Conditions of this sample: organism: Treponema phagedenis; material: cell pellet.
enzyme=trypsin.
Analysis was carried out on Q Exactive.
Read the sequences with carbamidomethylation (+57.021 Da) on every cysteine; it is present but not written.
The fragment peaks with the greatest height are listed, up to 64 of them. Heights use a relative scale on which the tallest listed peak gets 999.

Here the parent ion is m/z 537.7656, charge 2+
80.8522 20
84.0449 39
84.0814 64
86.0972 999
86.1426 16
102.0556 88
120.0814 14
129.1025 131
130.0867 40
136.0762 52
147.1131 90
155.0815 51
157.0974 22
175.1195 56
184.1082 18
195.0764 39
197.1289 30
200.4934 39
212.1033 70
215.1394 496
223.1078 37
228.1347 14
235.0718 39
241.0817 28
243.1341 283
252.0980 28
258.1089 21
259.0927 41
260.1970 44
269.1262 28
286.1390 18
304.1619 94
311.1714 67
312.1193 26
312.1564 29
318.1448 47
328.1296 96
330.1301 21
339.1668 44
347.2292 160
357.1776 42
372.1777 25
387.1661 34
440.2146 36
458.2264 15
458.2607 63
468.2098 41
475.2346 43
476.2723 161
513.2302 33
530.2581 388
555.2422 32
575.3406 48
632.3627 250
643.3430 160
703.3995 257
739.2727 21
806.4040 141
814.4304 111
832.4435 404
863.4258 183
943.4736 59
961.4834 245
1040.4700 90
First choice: NPGYLPEER
Reliability: almost certain
PTMs: none | Chemical formula: C47H71N13O16 | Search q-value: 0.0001
Identified fragments: 175.1195 is y1, 304.1619 is y2, 530.2581 is y4, 643.3430 is y5, 806.4040 is y6, 863.4258 is y7, 212.1033 is b2, 269.1262 is b3, 513.2302 is y4-NH3, 195.0764 is b2-NH3, 252.0980 is b3-NH3, 184.1082 is a2, 318.1448 is PGY internal, 84.0449 is imm E-H2O, 86.0972 is imm L/I, 102.0556 is imm E, 136.0762 is imm Y